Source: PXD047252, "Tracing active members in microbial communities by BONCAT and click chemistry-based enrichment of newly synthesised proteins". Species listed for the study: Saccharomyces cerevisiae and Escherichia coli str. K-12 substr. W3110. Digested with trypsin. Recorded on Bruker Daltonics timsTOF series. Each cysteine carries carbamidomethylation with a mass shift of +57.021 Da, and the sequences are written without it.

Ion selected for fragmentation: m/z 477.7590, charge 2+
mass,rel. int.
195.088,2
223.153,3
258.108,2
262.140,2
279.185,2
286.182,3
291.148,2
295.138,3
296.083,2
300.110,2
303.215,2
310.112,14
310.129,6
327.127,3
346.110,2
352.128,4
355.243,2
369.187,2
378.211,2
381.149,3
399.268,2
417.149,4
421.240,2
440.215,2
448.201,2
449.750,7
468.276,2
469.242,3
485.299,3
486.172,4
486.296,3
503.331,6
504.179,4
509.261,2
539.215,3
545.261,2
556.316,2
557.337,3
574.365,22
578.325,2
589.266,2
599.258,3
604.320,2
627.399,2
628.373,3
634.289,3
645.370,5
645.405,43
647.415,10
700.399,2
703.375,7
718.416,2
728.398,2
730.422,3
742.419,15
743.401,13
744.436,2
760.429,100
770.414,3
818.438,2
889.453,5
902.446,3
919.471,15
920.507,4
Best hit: GHDAASIKR - high, 99%
PTMs: none
Formula: C39H67N15O13
Calculated monoisotopic mass: 953.5043 Da
Precursor error: -0.9 ppm
Share of listed intensity explained: 63%
Cleavages seen: 6 of 8
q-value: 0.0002
Species: Escherichia coli
Neutral mass: 953.503 Da
What each peak is:
303.215	y2
503.331	y4
574.365	y5
645.405	y6
760.429	y7
195.088	b2
310.112	b3
381.149	b4
539.215	b6
286.182	y2-NH3
399.268	y3-NH3
486.296	y4-NH3
557.337	y5-NH3
627.399	y6-H2O
628.373	y6-NH3
742.419	y7-H2O
743.401	y7-NH3
634.289	b7-H2O
469.242	p-NH3++
258.108	int(DAA)